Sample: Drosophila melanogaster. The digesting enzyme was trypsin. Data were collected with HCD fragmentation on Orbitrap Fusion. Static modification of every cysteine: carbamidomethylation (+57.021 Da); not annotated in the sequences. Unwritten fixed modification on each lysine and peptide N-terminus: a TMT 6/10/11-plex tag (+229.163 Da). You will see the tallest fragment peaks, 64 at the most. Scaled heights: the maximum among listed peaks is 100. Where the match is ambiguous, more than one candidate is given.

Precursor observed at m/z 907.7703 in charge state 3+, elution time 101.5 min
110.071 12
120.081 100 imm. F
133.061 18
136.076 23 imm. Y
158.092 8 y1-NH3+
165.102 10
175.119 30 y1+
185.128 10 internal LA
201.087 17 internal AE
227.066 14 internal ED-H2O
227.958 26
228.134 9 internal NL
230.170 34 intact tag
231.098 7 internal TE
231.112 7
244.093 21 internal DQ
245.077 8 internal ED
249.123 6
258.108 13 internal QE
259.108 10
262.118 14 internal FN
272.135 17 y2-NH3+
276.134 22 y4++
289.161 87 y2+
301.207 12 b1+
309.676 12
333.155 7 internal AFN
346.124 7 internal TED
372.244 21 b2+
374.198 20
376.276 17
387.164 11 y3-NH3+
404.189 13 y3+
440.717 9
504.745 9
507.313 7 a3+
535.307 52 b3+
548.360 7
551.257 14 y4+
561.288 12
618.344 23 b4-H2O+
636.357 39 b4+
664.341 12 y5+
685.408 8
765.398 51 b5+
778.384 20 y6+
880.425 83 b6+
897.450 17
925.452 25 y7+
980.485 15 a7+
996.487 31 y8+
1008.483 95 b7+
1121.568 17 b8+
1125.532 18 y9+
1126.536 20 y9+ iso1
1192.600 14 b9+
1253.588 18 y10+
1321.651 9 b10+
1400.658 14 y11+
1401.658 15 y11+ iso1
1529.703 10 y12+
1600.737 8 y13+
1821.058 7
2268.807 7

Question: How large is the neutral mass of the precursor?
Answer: In daltons, 2720.289, from (m/z − 1.00728) × 3.

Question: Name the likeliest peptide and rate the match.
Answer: AAYTEDQLAEFQEAFNLFDNR
Confidence in the match: 99%

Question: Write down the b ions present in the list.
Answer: b1, b2, b3, b4, b5, b6, b7, b8, b9 and b10.

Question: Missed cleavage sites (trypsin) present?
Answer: No missed sites.